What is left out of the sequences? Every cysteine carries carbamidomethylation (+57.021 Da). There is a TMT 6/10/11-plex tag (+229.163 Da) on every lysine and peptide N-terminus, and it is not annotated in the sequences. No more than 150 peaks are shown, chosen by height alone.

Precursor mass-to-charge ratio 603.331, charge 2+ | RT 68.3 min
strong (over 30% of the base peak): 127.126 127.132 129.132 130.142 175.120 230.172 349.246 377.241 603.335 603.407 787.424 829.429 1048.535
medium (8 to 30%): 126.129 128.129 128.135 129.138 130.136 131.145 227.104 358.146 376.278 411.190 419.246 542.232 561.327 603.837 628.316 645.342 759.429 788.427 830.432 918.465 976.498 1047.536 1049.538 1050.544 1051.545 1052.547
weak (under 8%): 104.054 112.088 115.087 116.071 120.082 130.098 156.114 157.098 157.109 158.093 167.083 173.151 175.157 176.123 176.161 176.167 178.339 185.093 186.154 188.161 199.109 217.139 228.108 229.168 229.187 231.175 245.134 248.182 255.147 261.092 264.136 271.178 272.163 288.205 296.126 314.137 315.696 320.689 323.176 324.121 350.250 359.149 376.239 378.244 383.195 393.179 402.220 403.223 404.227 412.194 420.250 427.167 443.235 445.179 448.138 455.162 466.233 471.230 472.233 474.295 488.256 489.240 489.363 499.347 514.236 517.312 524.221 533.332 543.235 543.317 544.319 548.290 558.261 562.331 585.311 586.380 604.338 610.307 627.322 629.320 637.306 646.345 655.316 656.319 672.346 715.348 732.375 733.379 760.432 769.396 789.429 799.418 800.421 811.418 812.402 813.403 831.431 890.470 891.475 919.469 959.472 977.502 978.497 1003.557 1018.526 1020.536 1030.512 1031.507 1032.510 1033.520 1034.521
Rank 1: FPSPEMIR
Est. probability: 0.99
Mods: only the fixed ones
Formula: C52[13C]4H89N12[15N]O14S
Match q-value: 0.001
Measured neutral mass: 1204.647 Da
Residues the ladder does not order: none
Explained peaks: 175.12 y1+ +R, 288.21 y2+ +I, 419.25 y3+ +M, 548.29 y4+ +E, 645.34 y5+ +P, 323.18 y5++, 732.38 y6+ +S, 829.43 y7+ +P, 377.24 b1+ +F, 474.30 b2+ +P, 561.33 b3+ +S, 787.42 b5+ +PE, 918.47 b6+ +M, 157.11 y1-H2O+, 158.09 y1-NH3+, 271.18 y2-NH3+, 402.22 y3-NH3+, 628.32 y5-NH3+, 715.35 y6-NH3+, 811.42 y7-H2O+, 812.40 y7-NH3+, 543.32 b3-H2O+, 349.25 a1+, 533.33 a3+, 759.43 a5+, 890.47 a6+, 603.34 prec++, 157.10 int. PS-CO, 167.08 int. PS-H2O, 185.09 int. PS, 199.11 int. PE-CO, 217.14 int. MI-CO, 227.10 int. PE, 245.13 int. MI, 261.09 int. EM, 296.13 int. SPE-H2O, 314.14 int. SPE, 358.15 int. PEM, 411.19 int. PSPE, 445.18 int. SPEM, 471.23 int. PEMI, 542.23 int. PSPEM, 655.32 int. PSPEMI, 104.05 M immonium, 112.09 R-NH3 immonium, 120.08 F immonium, 230.17 cleaved tag, 126.13 reporter, 127.13 reporter, 127.13 reporter, 128.13 reporter, 128.14 reporter, 129.13 reporter, 129.14 reporter, 130.14 reporter, 130.14 reporter, 131.15 reporter, 176.12 y1+ isotope, 228.11 int. PE isotope, 231.18 cleaved tag isotope, 350.25 a1+ isotope, 359.15 int. PEM isotope, 378.24 b1+ isotope, 403.22 y3-NH3+ isotope, 412.19 int. PSPE isotope, 420.25 y3+ isotope, 472.23 int. PEMI isotope, 543.24 int. PSPEM isotope, 544.32 b3-H2O+ isotope, 562.33 b3+ isotope, 603.84 prec++ isotope, 604.34 prec++ 2nd isotope, 629.32 y5-NH3+ isotope, 646.35 y5+ isotope, 656.32 int. PSPEMI isotope, 733.38 y6+ isotope, 760.43 a5+ isotope, 788.43 b5+ isotope, 789.43 b5+ 2nd isotope, 813.40 y7-NH3+ isotope, 830.43 y7+ isotope, 831.43 y7+ 2nd isotope, 891.48 a6+ isotope, 919.47 b6+ isotope

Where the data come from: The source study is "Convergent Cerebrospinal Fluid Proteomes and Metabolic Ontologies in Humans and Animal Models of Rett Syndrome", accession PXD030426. Species listed for the study: Homo sapiens and Rattus norvegicus. Cleavage enzyme: trypsin. MS instrument: Orbitrap Fusion Lumos | fragmentation: HCD.